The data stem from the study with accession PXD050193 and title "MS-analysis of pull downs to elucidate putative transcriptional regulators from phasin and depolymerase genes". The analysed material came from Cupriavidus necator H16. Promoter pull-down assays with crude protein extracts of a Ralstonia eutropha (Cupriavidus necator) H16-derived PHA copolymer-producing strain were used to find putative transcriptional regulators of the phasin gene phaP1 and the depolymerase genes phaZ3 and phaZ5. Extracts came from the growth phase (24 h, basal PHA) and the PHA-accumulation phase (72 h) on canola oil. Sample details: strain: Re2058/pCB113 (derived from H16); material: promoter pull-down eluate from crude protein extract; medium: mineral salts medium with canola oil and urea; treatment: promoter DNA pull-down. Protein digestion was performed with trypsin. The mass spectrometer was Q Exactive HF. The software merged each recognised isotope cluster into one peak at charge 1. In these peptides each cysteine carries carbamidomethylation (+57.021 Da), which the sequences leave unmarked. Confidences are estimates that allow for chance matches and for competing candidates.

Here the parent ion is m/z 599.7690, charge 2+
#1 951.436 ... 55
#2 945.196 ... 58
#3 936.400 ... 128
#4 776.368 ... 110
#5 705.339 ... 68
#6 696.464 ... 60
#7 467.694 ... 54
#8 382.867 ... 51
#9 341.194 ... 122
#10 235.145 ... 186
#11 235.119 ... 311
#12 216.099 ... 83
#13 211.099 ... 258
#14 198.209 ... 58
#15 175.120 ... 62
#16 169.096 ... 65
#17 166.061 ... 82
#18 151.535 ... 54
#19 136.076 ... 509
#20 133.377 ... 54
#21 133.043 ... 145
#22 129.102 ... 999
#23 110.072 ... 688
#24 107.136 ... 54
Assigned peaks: 175.12 y1 +R | 705.34 y5 | 776.37 y6 +A | 936.40 y7 +C | 235.15 a2 | 110.07 immonium H | 133.04 immonium C(cam) | 136.08 immonium Y
Leading candidate: VYCAHEYTR [98%]
Chemical formula: C52H75N15O16S
Intensity explained: 44%
Backbone bonds with an ion: 4 of 8
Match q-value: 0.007
Measured neutral mass: 1197.523 Da
Order not shown by the fragments: V1-Y2, H5-T8